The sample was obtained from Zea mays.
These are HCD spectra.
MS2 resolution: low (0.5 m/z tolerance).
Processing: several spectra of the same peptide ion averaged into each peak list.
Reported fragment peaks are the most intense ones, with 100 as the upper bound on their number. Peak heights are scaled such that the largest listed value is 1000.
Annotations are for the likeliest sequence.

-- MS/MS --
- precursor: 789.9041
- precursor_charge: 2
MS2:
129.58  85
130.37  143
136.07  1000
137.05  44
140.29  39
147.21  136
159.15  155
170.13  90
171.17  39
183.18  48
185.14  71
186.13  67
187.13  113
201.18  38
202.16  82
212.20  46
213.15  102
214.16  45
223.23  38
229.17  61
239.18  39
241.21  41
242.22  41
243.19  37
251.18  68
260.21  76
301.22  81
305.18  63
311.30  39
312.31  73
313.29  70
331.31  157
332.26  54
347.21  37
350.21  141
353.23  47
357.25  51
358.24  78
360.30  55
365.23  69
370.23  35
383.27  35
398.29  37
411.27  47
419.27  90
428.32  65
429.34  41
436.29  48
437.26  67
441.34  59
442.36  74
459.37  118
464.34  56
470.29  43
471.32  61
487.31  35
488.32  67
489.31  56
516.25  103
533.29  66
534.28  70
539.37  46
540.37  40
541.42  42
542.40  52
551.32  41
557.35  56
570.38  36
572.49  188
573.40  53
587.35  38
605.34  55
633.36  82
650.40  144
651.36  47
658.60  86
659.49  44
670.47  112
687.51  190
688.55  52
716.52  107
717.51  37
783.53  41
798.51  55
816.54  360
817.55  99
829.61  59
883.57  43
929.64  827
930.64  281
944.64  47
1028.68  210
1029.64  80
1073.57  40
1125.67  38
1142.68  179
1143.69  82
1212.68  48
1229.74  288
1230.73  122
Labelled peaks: imm Y 136.07; y8 929.64; y7 816.54; y11 1229.74; y8 isotope 930.64; y9 1028.68; y6 687.51; y5 572.49; y10 1142.68; y3 331.31; a2 159.15; b6 650.40; b3 350.21; y1 147.21; y11 isotope 1230.73; y4 459.37; b2 187.13; y6-17 670.47; y7 isotope 817.55; b4-18 419.27; b2-17 170.13; b6-17 633.36; y10 isotope 1143.69; y9 isotope 1029.64; y2 260.21; y4-17 442.36; b5-17 534.28; b4 437.26; b5-18 533.29; y4-18 441.34; y7-18 798.51; y5 isotope 573.40; y6 isotope 688.55; y11-17 1212.68; b6 isotope 651.36; b5 551.32; y10-17 1125.67
Interpretation: DAYSNVLEDLQALK
Posterior probability: 99%
Theoretical neutral mass: 1577.7937 Da | Explained intensity: 63% | Cleavages seen: 12 of 13 | Order not fixed by the main ion series: D1-A2